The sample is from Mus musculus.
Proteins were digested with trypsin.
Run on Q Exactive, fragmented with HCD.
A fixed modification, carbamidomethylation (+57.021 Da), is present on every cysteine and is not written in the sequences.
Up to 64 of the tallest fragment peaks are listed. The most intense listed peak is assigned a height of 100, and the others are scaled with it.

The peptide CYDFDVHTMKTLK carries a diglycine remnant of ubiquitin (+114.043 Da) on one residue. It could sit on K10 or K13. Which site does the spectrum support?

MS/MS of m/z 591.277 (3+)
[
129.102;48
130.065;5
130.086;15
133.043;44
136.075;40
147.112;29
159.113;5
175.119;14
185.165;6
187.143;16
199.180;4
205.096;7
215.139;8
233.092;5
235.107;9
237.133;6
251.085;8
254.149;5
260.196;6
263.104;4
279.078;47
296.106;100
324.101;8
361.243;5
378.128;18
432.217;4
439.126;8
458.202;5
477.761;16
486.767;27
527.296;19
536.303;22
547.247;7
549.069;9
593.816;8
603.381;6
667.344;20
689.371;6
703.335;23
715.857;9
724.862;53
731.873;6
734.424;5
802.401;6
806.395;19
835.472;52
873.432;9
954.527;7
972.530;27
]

ion(s): y1+ at 147.112, y2+ at 260.196 and y3+ at 361.243 | fits: K10 | does not fit: K13. The modification is located at K10, i.e. CYDFDVHTMK[+114.0429]TLK.

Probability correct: 99%
Peak labels: 129.102 (y1-H2O+), 130.086 (y1-NH3+), 133.043 (a1+), 136.075 (Y immonium), 147.112 (y1+), 187.143 (int TL-CO), 215.139 (int TL), 235.107 (int DF-CO), 237.133 (int VH), 260.196 (y2+), 263.104 (int DF), 296.106 (a2+), 324.101 (b2+), 361.243 (y3+), 378.128 (int DFD), 439.126 (b3+), 477.761 (y7-H2O++), 486.767 (y7++), 527.296 (y8-H2O++), 536.303 (y8++), 593.816 (y9++), 603.381 (y4+), 667.344 (y10++), 715.857 (y11-H2O++), 724.862 (y11++), 734.424 (y5+), 806.395 (y12++), 835.472 (y6+), 954.527 (y7-H2O+), 972.530 (y7+)